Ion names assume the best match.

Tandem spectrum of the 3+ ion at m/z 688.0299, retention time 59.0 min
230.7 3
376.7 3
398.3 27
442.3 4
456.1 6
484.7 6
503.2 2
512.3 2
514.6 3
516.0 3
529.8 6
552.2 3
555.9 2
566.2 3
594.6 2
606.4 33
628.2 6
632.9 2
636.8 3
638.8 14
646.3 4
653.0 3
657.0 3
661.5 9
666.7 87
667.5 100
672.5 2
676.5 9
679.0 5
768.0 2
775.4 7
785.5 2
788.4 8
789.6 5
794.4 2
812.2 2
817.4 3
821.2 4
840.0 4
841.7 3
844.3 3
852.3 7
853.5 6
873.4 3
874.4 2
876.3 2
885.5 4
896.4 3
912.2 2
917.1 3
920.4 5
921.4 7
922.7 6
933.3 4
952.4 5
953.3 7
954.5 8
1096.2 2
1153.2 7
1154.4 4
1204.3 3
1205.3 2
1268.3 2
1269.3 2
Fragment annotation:
mz,ion
794.4,y4
873.4,y12²⁺
852.3,b5
953.3,b6
ID: (+229.16)-SLC(+57.02)M(+15.99)DTSLDVYRK(+229.16)
Est. probability: 0.90
Close rivals: none
Mods: a TMT 6/10/11-plex tag on the N-terminus, carbamidomethylation on C3, oxidation on M4 and a TMT 6/10/11-plex tag on K13; Formula: C82[13C]8H150N20[15N]2O28S2; Precursor mass error: +1.9 ppm; Matched intensity: 4%; Backbone bonds with an ion: 4 of 12; Source protein: Dehydrogenase/reductase SDR family member 7 (DHRS7, Q9Y394); Species: Homo sapiens; Observed mass: 2061.068 Da; Stretches of unproven order: L2-D5, S7-D9, V10-K13

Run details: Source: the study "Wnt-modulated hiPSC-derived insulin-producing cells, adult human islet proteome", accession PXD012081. The analysed material came from Homo sapiens. The sample: run type: fraction series; material: hiPSC-derived pancreatic endocrine cells and adult pancreatic islets (mixed in TMT pool); extract: basic pH reversed-phase peptide fraction. For digestion, trypsin was used. Instrument: Orbitrap Fusion (fragmentation by CID). Fragment masses are of low resolution, good to about 0.5 m/z.